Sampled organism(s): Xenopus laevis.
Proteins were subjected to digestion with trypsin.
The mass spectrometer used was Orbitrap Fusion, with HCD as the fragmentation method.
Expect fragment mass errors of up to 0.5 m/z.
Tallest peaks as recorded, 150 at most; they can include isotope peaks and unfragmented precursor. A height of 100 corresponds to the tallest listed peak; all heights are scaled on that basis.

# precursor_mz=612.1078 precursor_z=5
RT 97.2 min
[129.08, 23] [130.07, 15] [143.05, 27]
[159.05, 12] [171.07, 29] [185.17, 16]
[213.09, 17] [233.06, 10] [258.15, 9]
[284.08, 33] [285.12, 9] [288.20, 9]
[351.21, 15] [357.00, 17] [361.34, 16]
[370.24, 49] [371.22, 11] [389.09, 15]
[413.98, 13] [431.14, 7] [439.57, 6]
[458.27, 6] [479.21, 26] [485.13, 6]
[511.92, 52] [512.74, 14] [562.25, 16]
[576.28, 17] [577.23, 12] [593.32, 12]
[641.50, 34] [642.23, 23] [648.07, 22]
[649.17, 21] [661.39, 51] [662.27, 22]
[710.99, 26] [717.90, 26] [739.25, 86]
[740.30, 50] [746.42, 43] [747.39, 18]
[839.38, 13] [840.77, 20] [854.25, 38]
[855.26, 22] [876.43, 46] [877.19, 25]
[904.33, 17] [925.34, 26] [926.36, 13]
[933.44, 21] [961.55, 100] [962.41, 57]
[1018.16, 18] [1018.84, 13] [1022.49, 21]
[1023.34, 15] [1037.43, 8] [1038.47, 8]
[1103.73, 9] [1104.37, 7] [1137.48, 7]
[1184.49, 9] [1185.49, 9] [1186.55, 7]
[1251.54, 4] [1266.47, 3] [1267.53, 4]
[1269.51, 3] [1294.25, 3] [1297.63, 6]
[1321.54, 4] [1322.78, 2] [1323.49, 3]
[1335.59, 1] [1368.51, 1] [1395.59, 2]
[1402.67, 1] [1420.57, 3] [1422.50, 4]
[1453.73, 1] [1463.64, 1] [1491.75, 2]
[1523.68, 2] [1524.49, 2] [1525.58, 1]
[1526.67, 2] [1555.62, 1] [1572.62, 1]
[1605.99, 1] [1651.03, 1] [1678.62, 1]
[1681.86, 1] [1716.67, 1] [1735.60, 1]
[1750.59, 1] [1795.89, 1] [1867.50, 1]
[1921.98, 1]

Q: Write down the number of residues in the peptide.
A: The peptide is 26 residues long.

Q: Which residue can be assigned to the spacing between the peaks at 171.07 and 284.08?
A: The gap amounts to 113.01; the matching residue is leucine or isoleucine (L/I) at residue mass 113.08.

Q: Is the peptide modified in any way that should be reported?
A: No, none to report.

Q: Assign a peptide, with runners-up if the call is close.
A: IGLAEEIRHMFHVAWEDPADPYKGFK - very high

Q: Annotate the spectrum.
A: {"129.08": "y_1-H2O", "143.05": "a_2", "159.05": "immonium W", "171.07": "b_2", "284.08": "b_3", "351.21": "y_3", "370.24": "y_6²⁺", "479.21": "y_4", "511.92": "b_13³⁺ or y_9²⁺", "576.28": "b_10²⁺", "642.23": "y_5", "717.90": "b_12²⁺", "739.25": "y_6", "740.30": "y_6+i", "854.25": "y_7", "855.26": "y_7+i", "925.34": "y_8", "926.36": "y_8+i", "1018.16": "b_17²⁺", "1022.49": "y_9", "1023.34": "y_9+i", "1137.48": "y_10", "1266.47": "y_11", "1269.51": "a_11", "1297.63": "b_11", "1523.68": "y_13", "1524.49": "y_13+i"}